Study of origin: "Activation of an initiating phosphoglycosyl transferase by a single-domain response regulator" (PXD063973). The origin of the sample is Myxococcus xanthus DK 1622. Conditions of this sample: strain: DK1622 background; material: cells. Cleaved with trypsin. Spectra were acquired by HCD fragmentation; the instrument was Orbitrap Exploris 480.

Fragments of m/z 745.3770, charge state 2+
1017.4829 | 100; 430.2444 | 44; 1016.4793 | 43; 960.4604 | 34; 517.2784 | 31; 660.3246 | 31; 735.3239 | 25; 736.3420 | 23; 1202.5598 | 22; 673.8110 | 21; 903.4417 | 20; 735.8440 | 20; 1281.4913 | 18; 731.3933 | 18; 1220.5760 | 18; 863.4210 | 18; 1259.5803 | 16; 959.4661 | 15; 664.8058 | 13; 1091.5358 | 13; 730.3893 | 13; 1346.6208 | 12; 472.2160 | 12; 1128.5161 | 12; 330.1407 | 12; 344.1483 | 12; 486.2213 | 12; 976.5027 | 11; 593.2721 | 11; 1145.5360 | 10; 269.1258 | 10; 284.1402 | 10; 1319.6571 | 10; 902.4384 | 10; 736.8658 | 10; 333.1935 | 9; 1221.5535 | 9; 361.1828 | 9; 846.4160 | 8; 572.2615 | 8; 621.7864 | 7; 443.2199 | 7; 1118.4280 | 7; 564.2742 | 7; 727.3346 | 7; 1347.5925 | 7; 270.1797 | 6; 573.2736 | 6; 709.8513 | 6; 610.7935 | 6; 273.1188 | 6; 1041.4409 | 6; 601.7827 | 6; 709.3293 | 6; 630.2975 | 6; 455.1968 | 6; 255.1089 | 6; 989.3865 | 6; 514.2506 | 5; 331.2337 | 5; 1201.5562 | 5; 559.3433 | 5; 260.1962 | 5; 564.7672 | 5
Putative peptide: AVVEDLKYEHMR
Probability correct: 99%
Alternatives: none
Share of listed intensity explained: 23%
Bonds covered: 9 of 11
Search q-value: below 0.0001
Species: Myxococcus xanthus
Fragment matches:
y3+ +HMR	443.2199
y4+ +E	572.2615
y5+ +Y	735.3239
y6+ +K	863.4210
y7+ +L	976.5027
y8+ +D	1091.5358
y9+ +E	1220.5760
y9++	610.7935
y10++ +V	660.3246
y11++ +V	709.8513
b3+ +AVV	270.1797
b5+ +ED	514.2506
y9-H2O+	1202.5598
y9-H2O++	601.7827
prec-NH3++	736.8658
VED internal	344.1483
Probable second peptide in the scan: PIYEYSC[+57.0215]QSC[+57.0215]GK (2+), giving y8+ 989.3865, b8+ 1041.4409, y9+ 1118.4280, y10+ 1281.4913